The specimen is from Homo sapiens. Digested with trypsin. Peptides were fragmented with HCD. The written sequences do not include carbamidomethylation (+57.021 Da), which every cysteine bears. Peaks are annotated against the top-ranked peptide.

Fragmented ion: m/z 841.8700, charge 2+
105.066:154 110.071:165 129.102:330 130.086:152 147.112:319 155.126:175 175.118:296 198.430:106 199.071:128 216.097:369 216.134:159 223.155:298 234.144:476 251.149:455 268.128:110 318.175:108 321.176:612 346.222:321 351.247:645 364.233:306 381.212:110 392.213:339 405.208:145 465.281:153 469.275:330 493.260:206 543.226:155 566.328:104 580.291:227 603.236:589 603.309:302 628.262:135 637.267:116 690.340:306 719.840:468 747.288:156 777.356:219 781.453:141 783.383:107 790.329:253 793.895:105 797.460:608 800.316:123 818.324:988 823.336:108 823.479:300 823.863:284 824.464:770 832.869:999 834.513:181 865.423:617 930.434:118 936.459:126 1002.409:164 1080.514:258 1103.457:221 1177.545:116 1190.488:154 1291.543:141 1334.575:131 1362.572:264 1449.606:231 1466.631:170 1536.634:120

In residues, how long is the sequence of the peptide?
Residues: 17.

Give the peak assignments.
mz,ion
147.11,y1
234.14,y2
321.18,y3
392.21,y4
493.26,y5
580.29,y6
865.42,y9
936.46,y10
1080.51,y12
719.84,y15(2+)
777.36,y16(2+)
603.24,b5
747.29,b7
818.32,b8
1002.41,b10
1103.46,b11
1190.49,b12
1291.54,b13
1362.57,b14
1449.61,b15
1536.63,b16
129.10,y1-18
130.09,y1-17
216.13,y2-18
800.32,b8-18
543.23,b11-18(2+)
637.27,b13-18(2+)
790.33,a8
1334.58,a14
832.87,prec-18(2+)
216.10,int GSA

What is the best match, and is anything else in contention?
EDRSDGSAPSTSTASSK
Reliability: very likely